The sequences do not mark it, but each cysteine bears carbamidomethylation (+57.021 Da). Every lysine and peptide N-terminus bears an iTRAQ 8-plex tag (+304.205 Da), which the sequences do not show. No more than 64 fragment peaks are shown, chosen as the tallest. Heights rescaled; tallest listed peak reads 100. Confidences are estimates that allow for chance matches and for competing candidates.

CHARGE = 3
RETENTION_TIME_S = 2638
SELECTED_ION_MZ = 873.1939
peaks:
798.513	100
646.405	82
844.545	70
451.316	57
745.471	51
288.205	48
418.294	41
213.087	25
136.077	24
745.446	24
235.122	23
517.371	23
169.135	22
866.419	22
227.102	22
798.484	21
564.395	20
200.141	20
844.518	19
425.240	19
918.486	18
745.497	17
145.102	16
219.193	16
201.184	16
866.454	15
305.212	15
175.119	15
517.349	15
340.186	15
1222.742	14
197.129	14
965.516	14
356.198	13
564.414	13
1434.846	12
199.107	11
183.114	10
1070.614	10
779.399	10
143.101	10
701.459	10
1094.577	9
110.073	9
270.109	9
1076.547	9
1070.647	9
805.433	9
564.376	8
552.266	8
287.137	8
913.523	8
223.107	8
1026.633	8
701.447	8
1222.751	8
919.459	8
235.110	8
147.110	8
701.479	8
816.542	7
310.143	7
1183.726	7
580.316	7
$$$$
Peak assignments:
110.073 immonium H
169.135 VP-CO internal
197.129 VP internal
199.107 PE-CO internal
213.087 PD internal
227.102 PE internal
305.212 tag ion
340.186 PEL internal
418.294 b1
425.240 EVVP internal
451.316 y1
517.371 b2
552.266 PELPD internal
564.395 y2
646.405 b3
701.459 y3
745.471 b4
798.513 y4
816.542 a5
844.545 b5
913.523 y5
1026.633 y6
1070.647 b7
1183.726 b8
1222.742 y8
1434.846 y10
Sequence: LVEVVPELPDPVLDPHIK
Confidence: 0.99
Chemical formula: C108[13C]14H201N27[15N]2O33 | Theoretical neutral mass: 2616.5352 Da | Precursor error: +9.4 ppm | Explained intensity: 56% | Cleavages seen: 14 of 17 | Order not shown by the fragments: P6-E7, P9-D10, P11-V12

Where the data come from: Sample: Arachis hypogaea. Cleaved with trypsin. The experiment used TripleTOF 5600 as its mass spectrometer.